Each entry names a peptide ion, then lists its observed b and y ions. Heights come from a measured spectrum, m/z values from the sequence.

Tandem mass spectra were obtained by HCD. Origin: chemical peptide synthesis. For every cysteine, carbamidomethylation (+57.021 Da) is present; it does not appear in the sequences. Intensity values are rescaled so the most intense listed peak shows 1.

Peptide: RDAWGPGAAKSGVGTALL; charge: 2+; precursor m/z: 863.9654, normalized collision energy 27
peak 132.102 / 0.03 y1
peak 245.186 / 0.18 y2
peak 272.135 / 0.38 b2
peak 343.172 / 0.21 b3
peak 417.271 / 0.04 y4
peak 474.292 / 0.06 y5
peak 529.252 / 0.95 b4
peak 549.278 / 0.04 b11(2+)
peak 573.361 / 0.07 y6
peak 577.789 / 0.11 b12(2+)
peak 586.273 / 0.74 b5
peak 627.323 / 0.17 b13(2+)
peak 630.382 / 0.06 y7
peak 655.834 / 0.07 b14(2+)
peak 683.326 / 0.14 b6
peak 706.357 / 0.23 b15(2+)
peak 717.414 / 0.12 y8
peak 740.347 / 0.19 b7
peak 741.876 / 0.81 b16(2+)
peak 798.418 / 0.98 b17(2+)
peak 811.385 / 0.88 b8
peak 845.509 / 0.19 y9
peak 882.422 / 1.00 b9
peak 916.546 / 0.08 y10
peak 1010.517 / 0.63 b10
peak 1097.549 / 0.16 b11
peak 1141.658 / 0.10 y13
peak 1154.570 / 0.08 b12
peak 1198.679 / 0.12 y14
peak 1253.639 / 0.27 b13
peak 1310.660 / 0.08 b14
peak 1455.795 / 0.04 y16

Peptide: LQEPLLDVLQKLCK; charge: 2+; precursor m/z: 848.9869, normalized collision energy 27
peak 147.113 / 0.03 y1
peak 242.150 / 0.54 b2
peak 307.143 / 0.17 y2
peak 371.193 / 0.43 b3
peak 420.228 / 0.09 y3
peak 548.323 / 0.09 y4
peak 581.329 / 0.06 b5
peak 663.894 / 1.00 y11(2+)
peak 676.381 / 0.09 y5
peak 694.413 / 0.11 b6
peak 728.416 / 0.46 y12(2+)
peak 789.465 / 0.14 y6
peak 792.445 / 0.09 y13(2+)
peak 809.440 / 0.03 b7
peak 888.534 / 0.14 y7
peak 908.509 / 0.06 b8
peak 1003.560 / 0.31 y8
peak 1021.593 / 0.06 b9
peak 1116.645 / 0.17 y9
peak 1149.651 / 0.03 b10
peak 1229.729 / 0.06 y10
peak 1326.781 / 0.80 y11
peak 1390.830 / 0.06 b12
peak 1455.824 / 0.29 y12

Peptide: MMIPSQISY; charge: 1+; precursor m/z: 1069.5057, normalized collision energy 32
peak 182.081 / 0.09 y1
peak 263.088 / 1.00 b2
peak 269.113 / 0.28 y2
peak 376.172 / 0.30 b3
peak 382.197 / 0.06 y3
peak 473.225 / 0.04 b4
peak 510.256 / 0.11 y4
peak 597.288 / 0.04 y5
peak 688.316 / 0.30 b6
peak 694.341 / 0.81 y6
peak 801.400 / 0.06 b7
peak 807.425 / 0.11 y7

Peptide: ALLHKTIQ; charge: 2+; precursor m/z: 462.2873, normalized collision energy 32
peak 147.076 / 1.00 y1
peak 185.128 / 0.66 b2
peak 260.160 / 0.12 y2
peak 313.685 / 0.59 y5(2+)
peak 361.208 / 0.03 y3
peak 370.227 / 0.52 y6(2+)
peak 426.769 / 0.14 y7(2+)
peak 435.271 / 0.17 b4
peak 489.303 / 0.52 y4
peak 563.366 / 0.16 b5
peak 626.362 / 0.82 y5
peak 664.414 / 0.22 b6
peak 739.446 / 0.44 y6
peak 777.498 / 0.07 b7

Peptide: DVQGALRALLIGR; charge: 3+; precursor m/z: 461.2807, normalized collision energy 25
peak 215.103 / 0.12 b2
peak 232.140 / 0.01 y2
peak 343.161 / 0.03 b3
peak 345.224 / 0.03 y3
peak 456.311 / 0.04 y8(2+)
peak 458.309 / 0.05 y4
peak 491.830 / 0.03 y9(2+)
peak 520.340 / 0.63 y10(2+)
peak 575.851 / 0.14 b11(2+)
peak 584.370 / 1.00 y11(2+)

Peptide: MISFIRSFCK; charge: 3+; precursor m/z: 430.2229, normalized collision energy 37
peak 147.113 / 0.83 y1
peak 245.132 / 0.18 b2
peak 271.126 / 0.09 y4(2+)
peak 307.143 / 0.90 y2
peak 349.176 / 0.03 y5(2+)
peak 405.718 / 0.17 y6(2+)
peak 454.212 / 0.13 y3
peak 479.252 / 0.35 y7(2+)
peak 522.768 / 0.86 y8(2+)
peak 541.244 / 0.30 y4
peak 579.310 / 0.07 y9(2+)
peak 592.316 / 0.12 b5
peak 697.345 / 0.54 y5
peak 810.429 / 0.92 y6
peak 957.497 / 0.50 y7
peak 1044.530 / 1.00 y8

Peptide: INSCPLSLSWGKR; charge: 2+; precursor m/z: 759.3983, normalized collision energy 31
peak 175.119 / 0.07 y1
peak 228.134 / 0.20 b2
peak 315.166 / 0.15 b3
peak 360.235 / 0.06 y3
peak 475.197 / 0.03 b4
peak 522.303 / 0.16 y9(2+)
peak 546.315 / 0.05 y4
peak 602.319 / 0.10 y10(2+)
peak 633.347 / 0.14 y5
peak 645.835 / 0.10 y11(2+)
peak 685.334 / 0.02 b6
peak 702.856 / 0.08 y12(2+)
peak 746.431 / 0.10 y6
peak 833.463 / 0.24 y7
peak 946.547 / 0.07 y8
peak 1043.600 / 1.00 y9
peak 1203.630 / 0.09 y10
peak 1290.662 / 0.18 y11
peak 1404.705 / 0.02 y12

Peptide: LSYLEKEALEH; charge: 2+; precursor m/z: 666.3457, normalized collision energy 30
peak 156.077 / 1.00 y1
peak 201.123 / 0.14 b2
peak 285.119 / 0.16 y2
peak 363.693 / 0.02 y6(2+)
peak 364.187 / 0.21 b3
peak 398.203 / 0.09 y3
peak 428.214 / 0.03 y7(2+)
peak 469.241 / 0.10 y4
peak 477.271 / 0.04 b4
peak 484.756 / 0.15 y8(2+)
peak 566.288 / 0.40 y9(2+)
peak 598.283 / 0.18 y5
peak 606.313 / 0.03 b5
peak 609.804 / 0.44 y10(2+)
peak 726.378 / 0.27 y6
peak 855.421 / 0.32 y7
peak 863.451 / 0.06 b7
peak 934.488 / 0.10 b8
peak 968.505 / 0.22 y8
peak 1047.572 / 0.07 b9
peak 1131.568 / 0.14 y9
peak 1176.615 / 0.08 b10
peak 1218.600 / 0.03 y10

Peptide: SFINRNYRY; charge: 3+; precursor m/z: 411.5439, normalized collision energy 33
peak 182.081 / 0.07 y1
peak 235.108 / 0.05 b2
peak 338.182 / 0.03 y2
peak 386.198 / 0.02 y5(2+)
peak 443.220 / 0.23 y6(2+)
peak 499.762 / 1.00 y7(2+)
peak 501.246 / 0.03 y3
peak 573.296 / 0.20 y8(2+)
peak 615.289 / 0.07 y4

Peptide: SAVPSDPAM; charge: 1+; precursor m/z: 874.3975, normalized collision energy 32
peak 150.058 / 0.02 y1
peak 159.076 / 0.06 b2
peak 221.095 / 0.09 y2
peak 258.145 / 0.08 b3
peak 318.148 / 1.00 y3
peak 355.198 / 0.02 b4
peak 433.175 / 0.22 y4
peak 520.207 / 0.02 y5
peak 617.260 / 0.70 y6
peak 716.328 / 0.06 y7

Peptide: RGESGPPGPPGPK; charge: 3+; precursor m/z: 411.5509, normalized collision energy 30
peak 147.113 / 0.02 y1
peak 244.166 / 0.01 y2
peak 292.643 / 0.01 b6(2+)
peak 301.187 / 0.02 y3
peak 325.187 / 0.04 y7(2+)
peak 343.172 / 0.02 b3
peak 373.713 / 0.06 y8(2+)
peak 398.240 / 0.07 y4
peak 430.204 / 0.04 b4
peak 487.226 / 1.00 b5
peak 495.293 / 0.21 y5
peak 552.314 / 0.15 y6
peak 649.367 / 0.61 y7
peak 738.353 / 0.02 b8

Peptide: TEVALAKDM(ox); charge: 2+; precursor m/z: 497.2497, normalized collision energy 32
peak 231.098 / 1.00 b2
peak 281.080 / 0.09 y2
peak 297.152 / 0.02 y5(2+)
peak 330.166 / 0.17 b3
peak 401.203 / 0.06 b4
peak 409.175 / 0.27 y3
peak 480.212 / 0.40 y4
peak 593.296 / 0.35 y5
peak 664.333 / 0.53 y6
peak 763.402 / 0.39 y7

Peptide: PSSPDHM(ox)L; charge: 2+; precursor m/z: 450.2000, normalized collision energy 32
peak 132.102 / 1.00 y1
peak 185.092 / 0.69 b2
peak 272.124 / 0.23 b3
peak 279.137 / 0.39 y2
peak 311.135 / 0.79 b6(2+)
peak 314.642 / 0.10 y5(2+)
peak 384.653 / 0.26 b7(2+)
peak 416.196 / 0.58 y3
peak 484.204 / 0.43 b5
peak 531.223 / 0.23 y4
peak 621.263 / 0.18 b6
peak 628.276 / 0.77 y5
peak 715.308 / 0.45 y6
peak 802.340 / 0.86 y7

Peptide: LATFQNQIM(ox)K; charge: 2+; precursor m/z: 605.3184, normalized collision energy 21
peak 147.113 / 0.17 y1
peak 185.128 / 0.29 b2
peak 286.176 / 0.20 b3
peak 294.148 / 0.19 y2
peak 389.200 / 0.04 y6(2+)
peak 407.232 / 0.11 y3
peak 433.245 / 0.04 b4
peak 462.734 / 0.09 y7(2+)
peak 513.258 / 1.00 y8(2+)
peak 535.291 / 0.09 y4
peak 548.776 / 0.19 y9(2+)
peak 561.303 / 0.11 b5
peak 649.334 / 0.33 y5
peak 675.346 / 0.04 b6
peak 777.392 / 0.39 y6
peak 803.405 / 0.04 b7
peak 916.489 / 0.06 b8
peak 924.461 / 0.35 y7
peak 1025.508 / 0.48 y8
peak 1063.524 / 0.11 b9
peak 1096.546 / 0.07 y9